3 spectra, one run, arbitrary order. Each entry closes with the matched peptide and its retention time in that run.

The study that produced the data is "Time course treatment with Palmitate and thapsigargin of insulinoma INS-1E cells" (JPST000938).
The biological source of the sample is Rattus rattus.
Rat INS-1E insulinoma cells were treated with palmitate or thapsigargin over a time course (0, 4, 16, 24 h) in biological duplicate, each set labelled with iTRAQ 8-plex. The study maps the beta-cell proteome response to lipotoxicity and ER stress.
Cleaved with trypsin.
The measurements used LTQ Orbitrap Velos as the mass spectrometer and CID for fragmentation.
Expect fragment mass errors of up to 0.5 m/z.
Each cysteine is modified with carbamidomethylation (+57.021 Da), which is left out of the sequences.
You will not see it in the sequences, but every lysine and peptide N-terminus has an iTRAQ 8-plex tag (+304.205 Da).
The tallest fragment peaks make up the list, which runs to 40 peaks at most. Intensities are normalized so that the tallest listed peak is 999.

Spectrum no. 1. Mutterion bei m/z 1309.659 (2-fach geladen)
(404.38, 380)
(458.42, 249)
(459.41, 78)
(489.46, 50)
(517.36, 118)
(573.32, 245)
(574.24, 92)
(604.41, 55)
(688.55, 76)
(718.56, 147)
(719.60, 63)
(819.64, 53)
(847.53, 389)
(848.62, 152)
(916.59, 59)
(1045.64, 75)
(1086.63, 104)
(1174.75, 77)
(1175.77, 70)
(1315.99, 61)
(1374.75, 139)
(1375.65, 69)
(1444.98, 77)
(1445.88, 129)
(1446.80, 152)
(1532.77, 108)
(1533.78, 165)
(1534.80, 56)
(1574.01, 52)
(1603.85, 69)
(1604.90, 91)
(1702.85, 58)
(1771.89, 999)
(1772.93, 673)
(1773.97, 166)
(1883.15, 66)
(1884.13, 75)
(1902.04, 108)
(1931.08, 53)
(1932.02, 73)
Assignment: VLSNEPAASAAEEEVEDDALVR - 99%
Assignments: y4+ 458.42 | y5+ 573.32 | y6+ 688.55 | y9+ 1045.64 | y10+ 1174.75 | y12+ 1374.75 | y13+ 1445.88 | y14+ 1532.77 | y15+ 1603.85 | y17+ 1771.89 | b1+ 404.38 | b2+ 517.36 | b3+ 604.41 | b4+ 718.56 | b5+ 847.53 | b8+ 1086.63 | b11+ 1315.99 | b12+ 1444.98 | b13+ 1574.01 | b14+ 1702.85 | b16+ 1931.08 | y18-H2O+ 1883.15 | a2+ 489.46 | a5+ 819.64 | y4+ isotope 459.41 | y5+ isotope 574.24 | b4+ isotope 719.60 | b5+ isotope 848.62 | y10+ isotope 1175.77 | y12+ isotope 1375.65 | y17+ isotope 1772.93 | y18-H2O+ isotope 1884.13 | b16+ isotope 1932.02
Eluted at 45.8 min

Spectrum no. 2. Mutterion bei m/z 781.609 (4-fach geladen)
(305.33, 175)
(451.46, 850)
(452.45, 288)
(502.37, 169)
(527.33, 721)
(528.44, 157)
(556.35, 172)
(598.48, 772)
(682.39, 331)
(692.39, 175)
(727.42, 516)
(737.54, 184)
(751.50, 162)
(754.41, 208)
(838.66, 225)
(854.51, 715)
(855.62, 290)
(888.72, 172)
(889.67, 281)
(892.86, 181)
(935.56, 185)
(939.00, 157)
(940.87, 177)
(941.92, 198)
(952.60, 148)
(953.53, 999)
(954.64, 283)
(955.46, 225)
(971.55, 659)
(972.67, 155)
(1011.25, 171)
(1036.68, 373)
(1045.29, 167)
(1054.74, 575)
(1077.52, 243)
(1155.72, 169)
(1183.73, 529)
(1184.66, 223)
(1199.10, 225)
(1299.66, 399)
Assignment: FDDGDVTECKM(+15.99)DDDEEM(+15.99)K - 99%
Assignments: y1+ 451.46 | y2+ 598.48 | y3+ 727.42 | y5+ 971.55 | b3+ 682.39 | b5+ 854.51 | b6+ 953.53 | b7+ 1054.74 | b8+ 1183.73 | b10++ 888.72 | b15++ 1199.10 | b6-H2O+ 935.56 | b7-H2O+ 1036.68 | b5+ isotope 855.62 | b6+ isotope 954.64 | y5+ isotope 972.67 | b8+ isotope 1184.66
Eluted at 32.6 min

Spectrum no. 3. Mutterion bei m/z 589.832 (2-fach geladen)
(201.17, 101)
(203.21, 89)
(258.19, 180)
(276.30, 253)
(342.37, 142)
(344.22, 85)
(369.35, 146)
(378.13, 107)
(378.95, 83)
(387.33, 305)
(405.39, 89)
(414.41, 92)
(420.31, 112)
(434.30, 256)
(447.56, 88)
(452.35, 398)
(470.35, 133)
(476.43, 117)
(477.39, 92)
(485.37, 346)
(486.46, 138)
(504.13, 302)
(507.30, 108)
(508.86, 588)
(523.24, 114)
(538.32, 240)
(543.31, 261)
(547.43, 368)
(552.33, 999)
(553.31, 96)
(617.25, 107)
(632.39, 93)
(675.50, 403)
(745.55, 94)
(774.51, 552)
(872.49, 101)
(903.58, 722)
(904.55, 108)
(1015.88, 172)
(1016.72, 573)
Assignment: ELQVELSG - 99%
Assignments: y3+ 276.30 | y4+ 405.39 | y6+ 632.39 | y7+ 745.55 | b1+ 434.30 | b2+ 547.43 | b3+ 675.50 | b4+ 774.51 | b5+ 903.58 | b6+ 1016.72 | y3-H2O+ 258.19 | b5+ isotope 904.55
Eluted at 40.9 min